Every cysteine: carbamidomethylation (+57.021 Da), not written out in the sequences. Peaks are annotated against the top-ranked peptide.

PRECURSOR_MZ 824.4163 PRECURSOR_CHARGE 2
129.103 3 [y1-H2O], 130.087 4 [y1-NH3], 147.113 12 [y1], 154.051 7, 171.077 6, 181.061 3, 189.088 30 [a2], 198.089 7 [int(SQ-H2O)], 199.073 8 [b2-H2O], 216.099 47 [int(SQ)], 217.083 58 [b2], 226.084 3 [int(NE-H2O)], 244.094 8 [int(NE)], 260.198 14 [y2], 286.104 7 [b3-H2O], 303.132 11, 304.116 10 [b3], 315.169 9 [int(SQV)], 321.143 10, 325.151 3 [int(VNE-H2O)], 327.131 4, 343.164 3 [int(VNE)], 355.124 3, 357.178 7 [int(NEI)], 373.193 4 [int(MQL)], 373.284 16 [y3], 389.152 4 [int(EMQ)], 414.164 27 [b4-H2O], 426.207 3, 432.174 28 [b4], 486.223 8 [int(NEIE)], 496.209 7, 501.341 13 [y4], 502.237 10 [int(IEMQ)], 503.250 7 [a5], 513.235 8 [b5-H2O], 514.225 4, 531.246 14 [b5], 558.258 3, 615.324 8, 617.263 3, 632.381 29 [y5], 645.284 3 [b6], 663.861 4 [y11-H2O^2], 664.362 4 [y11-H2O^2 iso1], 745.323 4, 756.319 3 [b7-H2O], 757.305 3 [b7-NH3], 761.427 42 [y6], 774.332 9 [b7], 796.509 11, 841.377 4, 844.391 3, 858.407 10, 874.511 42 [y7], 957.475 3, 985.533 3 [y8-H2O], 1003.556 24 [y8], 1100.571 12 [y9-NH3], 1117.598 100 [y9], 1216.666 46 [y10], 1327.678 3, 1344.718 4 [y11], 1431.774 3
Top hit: SESQVNEIEMQLLK
Estimated confidence: 99%
Chemical formula: C69H118N18O26S; Error: -0.3 ppm; Share of listed intensity explained: 86%; Species: Homo sapiens; Order not shown by the fragments: S1-E2

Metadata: Source species: Homo sapiens. Frag. method: HCD.